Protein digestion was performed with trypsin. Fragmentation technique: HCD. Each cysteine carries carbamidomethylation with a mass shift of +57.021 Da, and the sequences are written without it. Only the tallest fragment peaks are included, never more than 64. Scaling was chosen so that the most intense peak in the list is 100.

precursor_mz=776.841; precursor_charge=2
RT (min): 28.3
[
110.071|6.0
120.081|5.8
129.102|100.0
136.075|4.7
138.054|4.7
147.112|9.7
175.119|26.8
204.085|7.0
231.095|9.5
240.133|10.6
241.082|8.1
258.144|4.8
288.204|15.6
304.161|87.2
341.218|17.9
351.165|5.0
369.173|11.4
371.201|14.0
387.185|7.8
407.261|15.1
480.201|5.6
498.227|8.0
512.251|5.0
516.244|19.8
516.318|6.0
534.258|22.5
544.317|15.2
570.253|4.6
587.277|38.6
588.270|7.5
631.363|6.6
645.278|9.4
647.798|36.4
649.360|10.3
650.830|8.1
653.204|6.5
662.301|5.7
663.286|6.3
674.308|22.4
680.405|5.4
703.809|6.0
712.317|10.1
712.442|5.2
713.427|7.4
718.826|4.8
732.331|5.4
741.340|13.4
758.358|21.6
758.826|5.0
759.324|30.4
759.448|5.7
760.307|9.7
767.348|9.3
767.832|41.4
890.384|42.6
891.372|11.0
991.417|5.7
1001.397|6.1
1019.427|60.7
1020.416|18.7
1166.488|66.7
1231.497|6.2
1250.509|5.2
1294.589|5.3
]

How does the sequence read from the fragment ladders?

In neutral form, the 2+ precursor at m/z 776.841 has a mass of 1551.667 Da.

Series: y; read from: C-terminus; start: water plus a proton (19.018):
y1 175.119: +156.101 = R
y2 304.161: +129.042 = E
y 587.277: +283.116 = possibly P + W (order not shown)
y 674.308: +87.031 = S
y 890.384: +216.076 = possibly D + T, or E + S (order not shown)
y 1019.427: +129.043 = E
y 1166.488: +147.061 = F
y 1294.589: +128.101 = K
Going from the last y ion to the whole peptide (MH+): 258.09 = tentatively E + E

b series, read from the N-terminus, beginning at a proton (1.007):
b 387.185: +386.178 = residues not identified by this step
b 534.258: +147.073 = F

These steps get as far as {258.09}KFE{216.076}S{283.116}ER, leaving the gaps open.

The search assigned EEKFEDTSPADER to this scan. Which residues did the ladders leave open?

258.09 = EE (calculated 258.085)
216.076 = DT (calculated 216.075)
283.116 = PAD (calculated 283.117)
Whole peptide: calculated 1551.669 Da, measured 1551.667.

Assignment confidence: 0.99
Labelled peaks:
y1	175.119
y2	304.161
y5	587.277
y6	674.308
y8	890.384
y9	1019.427
y10	1166.488
y11	1294.589
y11++	647.798
y12++	712.317
b3	387.185
b4	534.258
y5-NH3	570.253
y12-NH3++	703.809
b2-H2O	241.082
b3-H2O	369.173
b4-H2O	516.244
b6-H2O	760.307
a2	231.095
precursor-H2O++	767.832
internal-EK-H2O	240.133
internal-EK	258.144
F immonium	120.081